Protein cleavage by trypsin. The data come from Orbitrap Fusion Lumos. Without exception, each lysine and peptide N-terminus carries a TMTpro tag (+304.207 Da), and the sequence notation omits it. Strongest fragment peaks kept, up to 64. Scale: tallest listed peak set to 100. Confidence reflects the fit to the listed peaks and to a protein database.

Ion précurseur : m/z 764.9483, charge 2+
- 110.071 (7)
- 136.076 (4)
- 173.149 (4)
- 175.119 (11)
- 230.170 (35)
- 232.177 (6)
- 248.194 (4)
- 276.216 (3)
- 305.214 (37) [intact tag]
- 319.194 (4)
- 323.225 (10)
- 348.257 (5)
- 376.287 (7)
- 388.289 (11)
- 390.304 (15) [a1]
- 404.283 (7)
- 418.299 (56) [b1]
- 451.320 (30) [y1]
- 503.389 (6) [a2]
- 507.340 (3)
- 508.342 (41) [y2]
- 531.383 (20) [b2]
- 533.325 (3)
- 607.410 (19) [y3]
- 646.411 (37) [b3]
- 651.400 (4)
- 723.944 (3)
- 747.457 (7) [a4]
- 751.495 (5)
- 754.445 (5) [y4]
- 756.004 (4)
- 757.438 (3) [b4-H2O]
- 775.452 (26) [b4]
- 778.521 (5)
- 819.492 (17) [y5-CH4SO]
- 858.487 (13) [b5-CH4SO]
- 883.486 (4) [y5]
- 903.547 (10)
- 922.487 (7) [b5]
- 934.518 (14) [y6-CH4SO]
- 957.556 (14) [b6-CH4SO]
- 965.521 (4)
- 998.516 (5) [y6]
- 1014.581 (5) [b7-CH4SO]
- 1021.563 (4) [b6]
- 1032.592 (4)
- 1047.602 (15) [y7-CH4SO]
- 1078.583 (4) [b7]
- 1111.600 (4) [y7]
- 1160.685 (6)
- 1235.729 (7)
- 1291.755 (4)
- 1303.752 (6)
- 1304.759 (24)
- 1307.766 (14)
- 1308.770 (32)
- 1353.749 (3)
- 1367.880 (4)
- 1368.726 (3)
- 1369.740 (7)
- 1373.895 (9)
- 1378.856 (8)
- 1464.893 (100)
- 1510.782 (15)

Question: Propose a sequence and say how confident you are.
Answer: LIDEM[Oxidation]VGK
Match confidence: 99%

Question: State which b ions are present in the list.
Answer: b1, b2, b3, b4, b5, b6 and b7.

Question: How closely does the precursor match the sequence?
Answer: The theoretical m/z is 764.9487, which gives an error of -0.5 ppm.

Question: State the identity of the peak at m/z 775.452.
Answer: What appears at m/z 775.452 is b4, namely the first 4 residues (LIDE), charge 1+.

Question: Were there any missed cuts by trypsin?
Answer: There are none.